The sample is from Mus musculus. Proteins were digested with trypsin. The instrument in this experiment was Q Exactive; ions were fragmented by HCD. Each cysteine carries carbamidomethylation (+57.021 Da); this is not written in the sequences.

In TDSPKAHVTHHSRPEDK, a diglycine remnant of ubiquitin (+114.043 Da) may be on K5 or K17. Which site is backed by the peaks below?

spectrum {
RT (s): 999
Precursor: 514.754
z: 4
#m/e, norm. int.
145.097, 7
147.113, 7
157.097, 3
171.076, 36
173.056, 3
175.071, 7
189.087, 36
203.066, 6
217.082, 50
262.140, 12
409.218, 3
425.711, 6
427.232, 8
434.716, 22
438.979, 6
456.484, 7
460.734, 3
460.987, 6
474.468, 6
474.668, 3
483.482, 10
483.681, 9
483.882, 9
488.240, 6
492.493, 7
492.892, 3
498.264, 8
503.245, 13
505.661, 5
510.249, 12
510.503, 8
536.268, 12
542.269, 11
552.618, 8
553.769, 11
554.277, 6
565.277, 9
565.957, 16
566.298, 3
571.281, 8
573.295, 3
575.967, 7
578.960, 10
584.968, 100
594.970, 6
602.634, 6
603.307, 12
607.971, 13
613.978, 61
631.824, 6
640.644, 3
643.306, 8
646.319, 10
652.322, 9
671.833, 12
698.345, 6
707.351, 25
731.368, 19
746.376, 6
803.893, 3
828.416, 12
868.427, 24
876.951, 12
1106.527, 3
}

Modification site K5, peptide TDSPK(gg)AHVTHHSRPEDK. y(7)(2+) at 434.716, y(12)(2+) at 707.351 and y(6) at 731.368 will fit K5 but will not fit K17.

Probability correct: 99%
Marked peaks:
- 147.113: y(1) +K
- 262.140: y(2) +D
- 488.240: y(4) +PE
- 731.368: y(6) +SR
- 868.427: y(7) +H
- 434.716: y(7)(2+)
- 503.245: y(8)(2+) +H
- 1106.527: y(9) +T
- 553.769: y(9)(2+)
- 603.307: y(10)(2+) +V
- 671.833: y(11)(2+) +H
- 707.351: y(12)(2+) +A
- 828.416: y(13)(2+) +K(gg)
- 552.618: y(13)(3+)
- 876.951: y(14)(2+) +P
- 584.968: y(14)(3+)
- 438.979: y(14)(4+)
- 613.978: y(15)(3+) +S
- 460.734: y(15)(4+)
- 652.322: y(16)(3+) +D
- 217.082: b(2) +TD
- 643.306: b(5) +SPK(gg)
- 425.711: y(7)-18(2+)
- 698.345: y(12)-18(2+)
- 189.087: a(2)
- 510.249: p-18(4+)
- 510.503: p-17(4+)
- 175.071: int DS-28
- 203.066: int DS
- 409.218: int AHVT
- 427.232: int SPK(gg)
- 498.264: int SPK(gg)A
- 460.987: y(15)(4+)+i